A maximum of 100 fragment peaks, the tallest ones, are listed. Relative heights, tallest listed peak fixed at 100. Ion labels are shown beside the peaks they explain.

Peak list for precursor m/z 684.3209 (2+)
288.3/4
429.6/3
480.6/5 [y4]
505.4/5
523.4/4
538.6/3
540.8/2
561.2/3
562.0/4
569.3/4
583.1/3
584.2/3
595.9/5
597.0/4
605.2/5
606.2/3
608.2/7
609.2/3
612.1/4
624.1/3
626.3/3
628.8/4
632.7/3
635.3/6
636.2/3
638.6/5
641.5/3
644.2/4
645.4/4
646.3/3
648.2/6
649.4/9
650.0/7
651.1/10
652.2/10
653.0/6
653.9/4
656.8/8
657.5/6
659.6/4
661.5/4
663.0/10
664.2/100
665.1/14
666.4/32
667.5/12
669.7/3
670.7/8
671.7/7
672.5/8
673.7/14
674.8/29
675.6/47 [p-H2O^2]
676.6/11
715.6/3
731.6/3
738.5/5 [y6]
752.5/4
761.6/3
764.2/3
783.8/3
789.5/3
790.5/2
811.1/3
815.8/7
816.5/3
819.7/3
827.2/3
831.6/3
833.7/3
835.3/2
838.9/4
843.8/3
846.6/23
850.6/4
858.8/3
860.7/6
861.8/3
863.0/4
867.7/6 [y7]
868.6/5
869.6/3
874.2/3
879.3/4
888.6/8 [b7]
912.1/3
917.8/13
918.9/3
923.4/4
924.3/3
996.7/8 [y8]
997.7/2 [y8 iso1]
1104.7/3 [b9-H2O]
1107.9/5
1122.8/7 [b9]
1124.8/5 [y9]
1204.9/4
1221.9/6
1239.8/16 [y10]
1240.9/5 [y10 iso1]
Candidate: KDQEEEEFSVK
Reliability: 90%
Mods: none; Chemical formula: C58H90N14O24; Calculated mass: 1366.6252 Da; Mass error: +1.5 ppm; Intensity explained: 17%; Cleavages seen: 7 of 10; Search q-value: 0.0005; Protein: Uncharacterized protein (SELMODRAFT_25835, D8SBY9); Location: 112-122; Organism: Selaginella moellendorffii; Order not shown by the fragments: F8-S9, V10-K11

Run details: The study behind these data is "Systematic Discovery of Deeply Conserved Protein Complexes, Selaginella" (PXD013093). Source organism: Selaginella moellendorffii. Sample conditions: run type: fraction series; material: green tissue; extract: native protein extract, size exclusion chromatography; fraction: SEC fraction 23. The proteins underwent trypsin digestion. Spectra from Orbitrap Fusion Lumos. Expect fragment mass errors of up to 0.5 m/z.